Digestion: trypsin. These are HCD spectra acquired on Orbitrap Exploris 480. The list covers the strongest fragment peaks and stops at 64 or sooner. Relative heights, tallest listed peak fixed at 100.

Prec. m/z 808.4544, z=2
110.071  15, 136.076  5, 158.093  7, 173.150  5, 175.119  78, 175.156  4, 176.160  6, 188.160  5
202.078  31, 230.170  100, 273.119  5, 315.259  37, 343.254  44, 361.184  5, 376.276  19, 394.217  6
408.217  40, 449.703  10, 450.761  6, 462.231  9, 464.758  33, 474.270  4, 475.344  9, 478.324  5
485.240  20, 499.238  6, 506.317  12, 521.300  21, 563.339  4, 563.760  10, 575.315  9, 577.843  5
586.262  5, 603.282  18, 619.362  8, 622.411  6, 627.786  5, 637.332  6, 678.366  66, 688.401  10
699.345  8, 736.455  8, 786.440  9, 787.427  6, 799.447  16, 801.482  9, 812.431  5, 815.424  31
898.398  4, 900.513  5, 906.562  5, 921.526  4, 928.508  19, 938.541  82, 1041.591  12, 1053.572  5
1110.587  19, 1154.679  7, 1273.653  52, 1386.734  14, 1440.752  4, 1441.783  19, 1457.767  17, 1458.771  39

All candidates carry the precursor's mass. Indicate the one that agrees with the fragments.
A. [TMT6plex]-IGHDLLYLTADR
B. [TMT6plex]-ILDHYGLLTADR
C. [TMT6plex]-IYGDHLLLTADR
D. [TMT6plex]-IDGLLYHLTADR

C. b and y ions matched in the spectrum: 12 for A, 15 for B, 23 for C and 12 for D.

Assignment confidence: 0.99
Interpreted peaks:
110.071,H immonium
136.076,Y immonium
158.093,y1-NH3
175.119,y1
230.170,tag ion
273.119,y2-NH3
315.259,a1
343.254,b1
361.184,y3
462.231,y4
464.758,b6++
478.324,a2
506.317,b2
521.300,b7++
563.339,b3
575.315,y5
577.843,b8++
619.362,b9-H2O++
637.332,y11++
678.366,b4
688.401,y6
787.427,a5
799.447,p-H2O++
801.482,y7
815.424,b5
900.513,a6
928.508,b6
938.541,y8
1041.591,b7
1053.572,y9
1110.587,y10
1154.679,b8
1273.653,y11
1441.783,b11